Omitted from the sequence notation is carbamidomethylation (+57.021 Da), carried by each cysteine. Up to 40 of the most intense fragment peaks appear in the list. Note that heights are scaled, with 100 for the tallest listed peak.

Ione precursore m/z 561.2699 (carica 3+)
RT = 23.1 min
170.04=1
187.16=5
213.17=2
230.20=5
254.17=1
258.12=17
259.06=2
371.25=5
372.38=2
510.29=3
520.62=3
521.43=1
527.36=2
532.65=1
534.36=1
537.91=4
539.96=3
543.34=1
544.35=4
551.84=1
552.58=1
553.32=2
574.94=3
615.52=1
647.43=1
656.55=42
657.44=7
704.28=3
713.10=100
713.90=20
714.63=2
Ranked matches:
  AWLYEDSIHPHADK 90%
Modified residues: none; Elemental formula: C77H108N20O23; Calculated mass: 1680.7896 Da; Precursor error: -1.0 ppm; Share of listed intensity explained: 74%; Bonds covered: 6 of 13; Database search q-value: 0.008; Protein: 50S ribosomal protein L13, putative (Tb04.5E12.380, Q580D5); Stretches of unproven order: D6-I8, H9-K14
Explained peaks:
  704.28 y6
  510.29 y9^2
  574.94 y10^2
  656.55 y11^2
  713.10 y12^2
  537.91 y13^3
  258.12 b2
  371.25 b3
  230.20 a2

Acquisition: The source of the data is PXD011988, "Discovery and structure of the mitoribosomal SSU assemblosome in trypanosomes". Species sampled: Trypanosoma brucei brucei TREU927. Conditions of this sample: strain: TREU927; material: affinity-purified mitoribosomal small subunit assembly intermediate. The protease here was trypsin. Data were collected on LTQ Orbitrap Elite. The fragment scans are low resolution (about ±0.5 m/z).